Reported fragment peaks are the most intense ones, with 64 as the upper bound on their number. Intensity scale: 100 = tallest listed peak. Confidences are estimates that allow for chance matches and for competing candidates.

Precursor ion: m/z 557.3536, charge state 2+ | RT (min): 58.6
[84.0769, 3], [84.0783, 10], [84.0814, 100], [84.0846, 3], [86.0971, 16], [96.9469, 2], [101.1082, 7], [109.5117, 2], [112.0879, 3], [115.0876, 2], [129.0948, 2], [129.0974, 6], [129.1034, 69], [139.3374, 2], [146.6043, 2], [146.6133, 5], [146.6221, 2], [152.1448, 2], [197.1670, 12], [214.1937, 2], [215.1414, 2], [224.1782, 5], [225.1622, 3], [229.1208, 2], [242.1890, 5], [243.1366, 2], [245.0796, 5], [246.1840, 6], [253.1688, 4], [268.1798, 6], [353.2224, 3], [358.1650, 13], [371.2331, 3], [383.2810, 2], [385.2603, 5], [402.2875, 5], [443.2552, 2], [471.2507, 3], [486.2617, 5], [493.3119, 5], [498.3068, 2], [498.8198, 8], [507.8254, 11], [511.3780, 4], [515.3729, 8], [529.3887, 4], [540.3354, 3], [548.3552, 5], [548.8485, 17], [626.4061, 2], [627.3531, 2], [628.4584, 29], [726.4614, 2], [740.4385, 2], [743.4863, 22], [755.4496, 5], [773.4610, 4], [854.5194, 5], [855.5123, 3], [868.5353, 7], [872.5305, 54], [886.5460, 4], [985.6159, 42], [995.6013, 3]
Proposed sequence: KLEDLLRKV - 0.99
Modifications: none
Calculated mass: 1112.6917 Da
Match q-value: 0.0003
Taxon: Homo sapiens
Neutral mass: 1112.693 Da
Residues whose order the peaks leave open: none
Matched peaks: 84.0814 [imm. K-NH3]; 86.0971 [imm. L/I]; 101.1082 [a1]; 112.0879 [imm. R-NH3]; 214.1937 [a2]; 215.1414 [int. LE-CO]; 224.1782 [b2-H2O]; 225.1622 [b2-NH3]; 229.1208 [int. DL]; 242.1890 [b2]; 243.1366 [int. LE]; 245.0796 [int. ED]; 246.1840 [y2]; 353.2224 [b3-H2O]; 358.1650 [int. LED]; 371.2331 [b3]; 383.2810 [int. LLR]; 385.2603 [y3-NH3]; 402.2875 [y3]; 471.2507 [int. LEDL]; 486.2617 [b4]; 493.3119 [y8 2+]; 498.3068 [int. DLLR]; 498.8198 [b8 2+]; 511.3780 [int. LLRK]; 515.3729 [y4]; 548.3552 [parent-H2O 2+]; 548.8485 [parent-NH3 2+]; 628.4584 [y5]; 726.4614 [y6-NH3]; 743.4863 [y6]; 854.5194 [y7-H2O]; 868.5353 [b7]; 872.5305 [y7]; 985.6159 [y8]

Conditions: The sample was taken from Homo sapiens. HLA-I complexes from SK-N-MC/HLA-A*02:01 cells were immunoprecipitated (bb7.2 then w6/32) and acid-eluted. Peptides were fractionated on monolithic C18 RP-HPLC into pools, then analysed label-free on an Orbitrap Fusion. Sample conditions: run type: fraction series; strain: SK-N-MC expressing HLA-A*02:01; material: cells; health: Ewing sarcoma; treatment: interferon gamma; dose: 100 IU/mL; time: 24 h; extract: HLA class I peptides (bb7.2 immunoprecipitation); fraction: 2. The peptides were analyzed without enzymatic digestion. Measured on Orbitrap Fusion (HCD).